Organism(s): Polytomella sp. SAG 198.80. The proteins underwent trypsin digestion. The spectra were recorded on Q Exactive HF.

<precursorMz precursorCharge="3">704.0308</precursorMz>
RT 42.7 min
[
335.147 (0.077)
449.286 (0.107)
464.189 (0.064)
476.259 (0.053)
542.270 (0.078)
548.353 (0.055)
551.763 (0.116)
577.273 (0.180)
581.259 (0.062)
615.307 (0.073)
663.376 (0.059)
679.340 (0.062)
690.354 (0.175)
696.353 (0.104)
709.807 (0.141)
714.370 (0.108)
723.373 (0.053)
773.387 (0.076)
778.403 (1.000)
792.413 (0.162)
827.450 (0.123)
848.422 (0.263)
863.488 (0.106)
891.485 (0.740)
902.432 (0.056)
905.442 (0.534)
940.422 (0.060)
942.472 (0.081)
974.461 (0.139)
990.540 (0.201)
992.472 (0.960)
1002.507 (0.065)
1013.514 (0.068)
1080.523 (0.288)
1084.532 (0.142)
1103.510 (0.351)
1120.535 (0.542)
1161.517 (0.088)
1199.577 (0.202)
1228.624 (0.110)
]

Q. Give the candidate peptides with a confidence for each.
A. HVVIVDDLVQSGGTLIEC[Carbamidomethyl]R
Match confidence: 99%

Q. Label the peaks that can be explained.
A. 335.15: y2; 449.29: b4; 464.19: y3; 548.35: b5; 551.76: y10-H2O^2+; 577.27: y4; 663.38: b6; 690.35: y5; 773.39: y6-H2O; 778.40: b7; 848.42: y7; 863.49: a8; 891.49: b8; 905.44: y8; 974.46: y9-H2O; 992.47: y9; 1103.51: y10-NH3; 1120.54: y10

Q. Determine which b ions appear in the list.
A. b4, b5, b6, b7 and b8.

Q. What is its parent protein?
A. ribose-phosphate diphosphokinase (PPAR00522_LOCUS17042, A0A7S0YMS6, Polytomella parva), residues 257 to 275.

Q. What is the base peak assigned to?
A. You are looking at b7 at m/z 778.403, which corresponds to the first 7 residues (HVVIVDD), charge 1+.

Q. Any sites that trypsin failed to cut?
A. Missed sites: 0.